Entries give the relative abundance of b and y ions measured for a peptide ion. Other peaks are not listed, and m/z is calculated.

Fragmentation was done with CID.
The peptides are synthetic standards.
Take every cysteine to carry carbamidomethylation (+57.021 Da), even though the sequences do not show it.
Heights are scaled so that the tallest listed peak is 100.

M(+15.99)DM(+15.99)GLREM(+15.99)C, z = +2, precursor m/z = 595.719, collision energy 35
(179.05 23) [y1]
(263.07 23) [b2]
(326.08 24) [y2]
(410.11 19) [b3]
(433.18 18) [b7²⁺]
(455.13 15) [y3]
(464.69 8) [y7²⁺]
(467.13 7) [b4]
(506.70 61) [b8²⁺]
(522.20 8) [y8²⁺]
(580.21 58) [b5]
(611.23 100) [y4]
(724.31 10) [y5]
(736.31 41) [b6]
(781.33 53) [y6]
(865.35 30) [b7]
(928.37 26) [y7]
(1012.39 50) [b8]
(1043.40 5) [y8]

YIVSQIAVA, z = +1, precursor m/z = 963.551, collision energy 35
(501.30 2) [y5]
(588.34 2) [y6]
(591.31 4) [b5]
(687.40 4) [y7]
(704.40 15) [b6]
(775.43 31) [b7]
(874.50 100) [b8]

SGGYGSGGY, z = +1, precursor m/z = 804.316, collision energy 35
(239.10 7) [y2]
(296.12 7) [y3]
(365.15 12) [b4]
(383.16 26) [y4]
(422.17 63) [b5]
(440.18 98) [y5]
(509.20 37) [b6]
(566.22 26) [b7]
(603.24 79) [y6]
(623.24 49) [b8]
(660.26 100) [y7]
(717.28 7) [y8]

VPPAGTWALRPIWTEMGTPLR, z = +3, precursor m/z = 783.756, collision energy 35
(525.30 2) [b10²⁺]
(543.32 1) [y5]
(674.37 1) [y6]
(728.89 2) [y12²⁺]
(820.95 2) [y14²⁺]
(838.45 2) [b15²⁺]
(904.46 1) [y8]
(913.99 4) [y15²⁺]
(964.51 2) [y16²⁺]
(993.02 6) [y17²⁺]
(1028.54 3) [y18²⁺]
(1077.07 100) [y19²⁺]
(1125.60 2) [y20²⁺]
(1300.67 1) [y11]

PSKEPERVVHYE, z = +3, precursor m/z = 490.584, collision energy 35
(148.06 3) [y1]
(157.10 2) [b3²⁺]
(185.09 4) [b2]
(311.12 31) [y2]
(313.19 4) [b3]
(334.67 1) [b6²⁺]
(401.71 6) [y6²⁺]
(412.72 3) [b7²⁺]
(442.23 18) [b4]
(448.18 55) [y3]
(462.25 16) [b8²⁺]
(511.79 5) [b9²⁺]
(514.76 19) [y8²⁺]
(547.25 2) [y4]
(579.28 14) [y9²⁺]
(580.31 100) [b10²⁺]
(643.33 44) [y10²⁺]
(646.32 4) [y5]
(661.85 22) [b11²⁺]
(668.33 2) [b6]
(686.85 65) [y11²⁺]
(1022.56 2) [b9]
(1028.52 5) [y8]
(1157.56 1) [y9]

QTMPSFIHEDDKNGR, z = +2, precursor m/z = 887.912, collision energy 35
(474.28 71) [y4]
(589.31 57) [y5]
(704.33 14) [y6]
(707.84 100) [y12²⁺]
(773.36 43) [y13²⁺]
(833.37 29) [y7]
(970.43 86) [y8]
(1083.52 29) [y9]
(1414.67 43) [y12]

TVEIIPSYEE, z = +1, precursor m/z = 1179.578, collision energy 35
(440.17 2) [y3]
(443.25 3) [b4]
(556.33 4) [b5]
(624.25 100) [y5]
(737.34 11) [y6]
(850.42 3) [y7]
(903.48 17) [b8]
(979.46 5) [y8]
(1032.52 14) [b9]

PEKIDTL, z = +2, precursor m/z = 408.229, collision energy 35
(132.10 21) [y1]
(227.10 39) [b2]
(233.15 86) [y2]
(292.16 11) [b5²⁺]
(342.68 71) [b6²⁺]
(348.18 7) [y3]
(355.20 25) [b3]
(359.70 4) [y6²⁺]
(468.28 21) [b4]
(583.31 86) [b5]
(589.36 100) [y5]
(684.36 43) [b6]
(718.40 79) [y6]

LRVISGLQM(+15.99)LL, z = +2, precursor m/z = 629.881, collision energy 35
(245.19 6) [y2]
(270.19 6) [b2]
(369.26 3) [b3]
(392.22 9) [y3]
(482.34 39) [b4]
(507.79 100) [b9²⁺]
(520.28 18) [y4]
(564.33 100) [b10²⁺]
(569.38 12) [b5]
(573.34 58) [y10²⁺]
(690.39 6) [y6]
(739.48 30) [b7]
(777.42 27) [y7]
(867.54 36) [b8]
(890.50 6) [y8]
(989.57 9) [y9]
(1014.58 36) [b9]

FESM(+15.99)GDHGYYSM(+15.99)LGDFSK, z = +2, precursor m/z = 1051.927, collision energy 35
(381.21 33) [y3]
(553.26 22) [y5]
(666.35 22) [y6]
(683.23 11) [b6]
(813.38 22) [y7]
(820.29 33) [b7]
(870.36 11) [y15²⁺]
(900.41 33) [y8]
(913.87 100) [y16²⁺]
(978.87 44) [b17²⁺]
(1040.38 22) [b9]
(1063.48 22) [y9]
(1203.44 33) [b10]
(1226.54 22) [y10]
(1283.56 67) [y11]
(1420.62 56) [y12]
(1437.51 11) [b12]
(1550.59 22) [b13]
(1722.64 33) [b15]

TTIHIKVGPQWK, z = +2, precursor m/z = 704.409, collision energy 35
(316.19 3) [b3]
(333.19 11) [y2]
(347.72 1) [b6²⁺]
(357.70 2) [y6²⁺]
(425.76 12) [b8²⁺]
(453.25 37) [b4]
(461.25 1) [y3]
(474.29 1) [b9²⁺]
(478.29 3) [y8²⁺]
(538.32 20) [b10²⁺]
(546.82 94) [y9²⁺]
(558.30 27) [y4]
(566.33 59) [b5]
(603.36 47) [y10²⁺]
(615.32 63) [y5]
(631.36 25) [b11²⁺]
(653.89 10) [y11²⁺]
(694.42 29) [b6]
(714.39 39) [y6]
(793.49 21) [b7]
(842.49 100) [y7]
(850.51 20) [b8]
(947.57 2) [b9]
(955.57 64) [y8]
(1075.63 16) [b10]
(1092.63 22) [y9]
(1205.72 3) [y10]
(1261.71 4) [b11]

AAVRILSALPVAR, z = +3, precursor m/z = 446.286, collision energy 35
(175.12 16) [y1]
(199.63 6) [b4²⁺]
(221.64 78) [y4²⁺]
(246.16 12) [y2]
(278.18 16) [y5²⁺]
(312.71 19) [b6²⁺]
(313.70 16) [y6²⁺]
(345.22 19) [y3]
(356.23 44) [b7²⁺]
(357.22 6) [y7²⁺]
(391.75 75) [b8²⁺]
(413.76 16) [y8²⁺]
(442.28 81) [y4]
(496.82 3) [b10²⁺]
(511.34 12) [b5]
(546.35 6) [b11²⁺]
(555.36 16) [y5]
(597.89 37) [y11²⁺]
(624.42 28) [b6]
(626.40 6) [y6]
(633.41 12) [y12²⁺]
(711.45 56) [b7]
(713.43 19) [y7]
(782.49 100) [b8]
(826.51 6) [y8]
(895.57 25) [b9]

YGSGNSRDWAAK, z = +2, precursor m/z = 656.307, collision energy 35
(218.15 10) [y2]
(221.09 2) [b2]
(289.19 5) [y3]
(474.24 3) [y8²⁺]
(475.27 73) [y4]
(479.19 1) [b5]
(502.75 8) [y9²⁺]
(512.22 2) [b9²⁺]
(546.27 16) [y10²⁺]
(547.74 7) [b10²⁺]
(566.22 2) [b6]
(574.78 21) [y11²⁺]
(583.25 6) [b11²⁺]
(590.29 4) [y5]
(722.32 5) [b7]
(746.39 2) [y6]
(833.43 4) [y7]
(837.35 100) [b8]
(947.47 4) [y8]
(1004.49 3) [y9]
(1023.43 14) [b9]
(1091.52 3) [y10]
(1094.46 42) [b10]
(1148.54 3) [y11]
(1165.50 56) [b11]